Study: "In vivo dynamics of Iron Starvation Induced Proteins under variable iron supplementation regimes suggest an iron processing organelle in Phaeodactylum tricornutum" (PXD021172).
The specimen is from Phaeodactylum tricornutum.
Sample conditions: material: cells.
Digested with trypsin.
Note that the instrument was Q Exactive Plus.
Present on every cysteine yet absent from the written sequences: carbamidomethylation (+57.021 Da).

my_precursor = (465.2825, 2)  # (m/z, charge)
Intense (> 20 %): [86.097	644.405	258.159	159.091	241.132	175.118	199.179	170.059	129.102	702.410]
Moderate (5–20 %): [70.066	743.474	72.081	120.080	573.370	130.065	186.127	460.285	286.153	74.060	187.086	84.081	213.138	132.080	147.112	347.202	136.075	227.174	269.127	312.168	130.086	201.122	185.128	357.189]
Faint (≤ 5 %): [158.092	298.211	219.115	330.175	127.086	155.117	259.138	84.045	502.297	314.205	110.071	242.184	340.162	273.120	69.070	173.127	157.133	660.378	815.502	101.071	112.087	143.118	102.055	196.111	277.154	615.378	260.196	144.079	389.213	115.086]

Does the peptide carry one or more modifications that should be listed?
No, none to report.

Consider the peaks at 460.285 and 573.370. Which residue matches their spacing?
Taking the difference yields 113.085, in agreement with leucine or isoleucine (L/I), residue mass 113.084.

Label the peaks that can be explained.
86.097 -> Imm-L/I, 644.405 -> y6, 258.159 -> a2, 159.091 -> Imm-W, 175.118 -> y1, 199.179 -> internal-LL-CO, 743.474 -> y7, 72.081 -> Imm-V, 573.370 -> y5, 460.285 -> y4, 286.153 -> b2, 74.060 -> Imm-T, 347.202 -> y3, 227.174 -> internal-LL, 185.128 -> internal-AL, 357.189 -> b3, 158.092 -> y1-NH3, 298.211 -> internal-ALL, 330.175 -> y3-NH3, 259.138 -> y2-NH3, 157.133 -> internal-AL-CO, 112.087 -> Imm-R-NH3

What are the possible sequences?
WVALLATR - 99%

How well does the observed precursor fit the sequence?
The computed m/z is 465.2820; the error is therefore +1.1 ppm.

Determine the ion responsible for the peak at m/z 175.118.
At m/z 175.118 the ion is y1, which denotes the last residue (R), charge 1+.

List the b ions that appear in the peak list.
b2 and b3.

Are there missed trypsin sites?
None.